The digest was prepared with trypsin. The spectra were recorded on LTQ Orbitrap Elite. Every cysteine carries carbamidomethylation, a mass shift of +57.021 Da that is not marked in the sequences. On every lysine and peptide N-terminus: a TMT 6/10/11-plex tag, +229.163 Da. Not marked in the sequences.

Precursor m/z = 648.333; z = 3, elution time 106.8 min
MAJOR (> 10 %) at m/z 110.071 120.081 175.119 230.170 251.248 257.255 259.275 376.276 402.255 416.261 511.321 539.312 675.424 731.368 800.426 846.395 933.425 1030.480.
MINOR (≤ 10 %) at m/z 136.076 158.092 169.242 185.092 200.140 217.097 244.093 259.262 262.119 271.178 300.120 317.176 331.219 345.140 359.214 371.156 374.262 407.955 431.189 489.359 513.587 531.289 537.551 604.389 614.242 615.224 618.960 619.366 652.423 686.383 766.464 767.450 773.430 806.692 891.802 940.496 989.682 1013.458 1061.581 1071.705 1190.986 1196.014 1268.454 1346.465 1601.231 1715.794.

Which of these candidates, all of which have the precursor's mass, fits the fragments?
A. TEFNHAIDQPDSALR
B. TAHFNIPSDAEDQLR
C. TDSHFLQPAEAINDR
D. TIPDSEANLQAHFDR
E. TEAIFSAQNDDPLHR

B, namely TAHFNIPSDAEDQLR.

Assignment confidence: 99%
Annotation: 175.119 [y(1)], 416.261 [y(3)], 531.289 [y(4)], 731.368 [y(6)], 846.395 [y(7)], 933.425 [y(8)], 1030.480 [y(9)], 331.219 [b(1)], 402.255 [b(2)], 539.312 [b(3)], 686.383 [b(4)], 800.426 [b(5)], 158.092 [y(1)-NH3], 271.178 [y(2)-NH3], 1013.458 [y(9)-NH3], 374.262 [a(2)], 511.321 [a(3)], 185.092 [int. PS], 244.093 [int. DQ], 262.119 [int. FN], 300.120 [int. PSD], 371.156 [int. PSDA], 615.224 [int. PSDAED], 110.071 [immonium H], 120.081 [immonium F], 230.170 [intact tag]